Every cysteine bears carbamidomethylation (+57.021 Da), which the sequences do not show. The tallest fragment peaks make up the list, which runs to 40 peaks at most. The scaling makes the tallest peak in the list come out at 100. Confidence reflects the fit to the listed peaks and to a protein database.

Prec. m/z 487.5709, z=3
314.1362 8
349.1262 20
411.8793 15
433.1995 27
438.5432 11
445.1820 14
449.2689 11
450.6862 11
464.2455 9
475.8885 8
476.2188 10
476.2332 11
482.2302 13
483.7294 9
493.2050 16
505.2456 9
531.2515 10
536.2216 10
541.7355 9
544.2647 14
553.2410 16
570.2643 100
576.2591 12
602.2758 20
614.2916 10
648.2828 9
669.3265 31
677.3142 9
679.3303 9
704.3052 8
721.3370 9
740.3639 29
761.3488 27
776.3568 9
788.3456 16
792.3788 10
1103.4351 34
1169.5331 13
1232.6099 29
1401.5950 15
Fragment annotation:
| m/z | ion |
|---|---|
| 433.1995 | y3 |
| 570.2643 | y4 |
| 669.3265 | y5 |
| 740.3639 | y6 |
| 1232.6099 | y10 |
| 721.3370 | b6 |
| 792.3788 | b7 |
| 553.2410 | y4-NH3 |
| 349.1262 | b3-NH3 |
| 576.2591 | b5-NH3 |
| 704.3052 | b6-NH3 |
Interpretation: NNHLNQAVHEER
Est. probability: 0.90
Alternative assignments: nothing close
Mods: none; Matched intensity: 44%; Bonds covered: 5 of 11; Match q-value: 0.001; Protein: RalA-binding protein 1 (Ralbp1, Q62172); Observed mass: 1459.691 Da

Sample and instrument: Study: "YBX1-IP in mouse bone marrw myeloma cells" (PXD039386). Species of origin: Mus musculus. Recorded for this sample: material: bone marrow myeloma cells; treatment: immunoprecipitation with anti-YBX1 antibody; extract: YBX1 immunoprecipitate, in-gel trypsin digest. Digestion: trypsin. Instrument and fragmentation method: Q Exactive HF, CID.